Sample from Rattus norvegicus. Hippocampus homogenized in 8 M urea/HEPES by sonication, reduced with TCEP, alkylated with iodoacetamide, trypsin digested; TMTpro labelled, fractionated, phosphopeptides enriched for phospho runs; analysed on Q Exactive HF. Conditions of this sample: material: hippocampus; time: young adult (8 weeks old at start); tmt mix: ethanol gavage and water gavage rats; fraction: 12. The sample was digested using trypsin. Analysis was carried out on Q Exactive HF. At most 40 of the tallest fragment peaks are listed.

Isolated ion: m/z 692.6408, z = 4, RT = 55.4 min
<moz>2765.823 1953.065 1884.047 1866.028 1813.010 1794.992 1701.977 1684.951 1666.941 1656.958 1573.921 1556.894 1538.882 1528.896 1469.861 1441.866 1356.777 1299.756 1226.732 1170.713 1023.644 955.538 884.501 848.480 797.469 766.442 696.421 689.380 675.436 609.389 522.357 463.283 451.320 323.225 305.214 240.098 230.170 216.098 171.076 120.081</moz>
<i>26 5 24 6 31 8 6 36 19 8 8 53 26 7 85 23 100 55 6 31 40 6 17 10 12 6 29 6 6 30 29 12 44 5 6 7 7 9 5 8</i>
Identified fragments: y1 +K(+304.21) 451.320 | y2 +A 522.357 | y3 +S 609.389 | y4 +S 696.421 | y5 +T 797.469 | y6 +S 884.501 | y7 +A 955.538 | b4 1023.644 | b5 +F 1170.713 | b6 +E 1299.756 | b7 +G 1356.777 | b8 +L 1469.861 | b9 +S 1556.894 | b10 +Q 1684.951 | b11 +Q 1813.010 | b12 +A 1884.047 | b9-H2O 1538.882 | b10-H2O 1666.941 | b11-H2O 1794.992 | b12-H2O 1866.028 | b13-H2O 1953.065 | a8 1441.866 | a9 1528.896 | a10 1656.958 | int SQ 216.098 | int K(+304.21)FEG 766.442 | imm(F) 120.081 | cleaved tag 305.214
Hits:
* (+304.21)-TANK(+304.21)FEGLSQQASTSSAK(+304.21), probability 99%
PTMs: a TMTpro tag on the N-terminus, a TMTpro tag on K4 and a TMTpro tag on K18
Intensity explained: 88%
Cleavages seen: 14 of 17
Measured neutral mass: 2766.534 Da
Stretches of unproven order: T1-K4